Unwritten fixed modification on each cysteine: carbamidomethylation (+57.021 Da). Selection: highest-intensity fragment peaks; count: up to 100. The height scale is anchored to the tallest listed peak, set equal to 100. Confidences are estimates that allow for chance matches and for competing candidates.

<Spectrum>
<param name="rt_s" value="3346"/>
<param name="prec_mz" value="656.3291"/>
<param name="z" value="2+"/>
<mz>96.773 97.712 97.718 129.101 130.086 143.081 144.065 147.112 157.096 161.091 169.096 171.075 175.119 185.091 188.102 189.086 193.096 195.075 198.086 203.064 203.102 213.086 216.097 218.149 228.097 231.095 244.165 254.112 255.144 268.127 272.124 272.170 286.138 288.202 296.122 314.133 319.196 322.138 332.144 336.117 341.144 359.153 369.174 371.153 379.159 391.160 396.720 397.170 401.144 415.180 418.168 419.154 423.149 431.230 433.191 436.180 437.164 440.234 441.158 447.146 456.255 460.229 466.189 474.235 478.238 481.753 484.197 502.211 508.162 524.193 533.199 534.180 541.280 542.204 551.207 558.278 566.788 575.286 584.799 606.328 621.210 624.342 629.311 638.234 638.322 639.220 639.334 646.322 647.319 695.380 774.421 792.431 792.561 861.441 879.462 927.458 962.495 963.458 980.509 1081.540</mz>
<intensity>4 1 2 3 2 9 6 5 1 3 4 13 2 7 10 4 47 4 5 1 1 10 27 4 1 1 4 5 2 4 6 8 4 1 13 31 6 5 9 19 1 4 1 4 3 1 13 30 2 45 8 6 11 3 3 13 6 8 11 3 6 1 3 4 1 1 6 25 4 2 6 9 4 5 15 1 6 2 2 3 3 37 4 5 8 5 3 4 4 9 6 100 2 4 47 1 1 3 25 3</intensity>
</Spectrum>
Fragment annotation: 147.112 [y1 +K] | 218.149 [y2 +A] | 319.196 [y3 +T] | 456.255 [y4 +H] | 624.342 [y6 +PA] | 695.380 [y7 +A] | 792.431 [y8 +P] | 396.720 [y8++] | 879.462 [y9 +S] | 440.234 [y9++] | 980.509 [y10 +T] | 541.280 [y11++ +T] | 584.799 [y12++ +S] | 144.065 [b1 +(ac)-T] | 231.095 [b2 +S] | 332.144 [b3 +T] | 433.191 [b4 +T] | 129.101 [y1-H2O] | 130.086 [y1-NH3] | 606.328 [y6-H2O] | 774.421 [y8-H2O] | 431.230 [y9-H2O++] | 962.495 [y10-H2O] | 481.753 [y10-H2O++] | 213.086 [b2-H2O] | 314.133 [b3-H2O] | 415.180 [b4-H2O] | 502.211 [b5-H2O] | 203.102 [a2] | 647.319 [precursor-H2O++] | 157.096 [int SP-CO] | 161.091 [int ST-CO] | 169.096 [int PA] | 171.075 [int ST-H2O] | 185.091 [int SP] | 189.086 [int ST] | 268.127 [int TSP-H2O] | 286.138 [int TSP] | 478.238 [int PAHTA]
Leading candidate: (ac)-TSTTSPAPAHTAK 99%
Chemical formula: C55H90N16O21
Precursor error: -2.3 ppm
Intensity explained: 54%
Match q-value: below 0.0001
Order taken from the database: P8-A9

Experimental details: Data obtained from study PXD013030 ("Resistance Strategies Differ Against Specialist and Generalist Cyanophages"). Sample conditions: organism: Synechococcus; treatment: cyanophage infection. Proteins were proteolysed with trypsin. MS/MS on Q Exactive, fragmentation by HCD.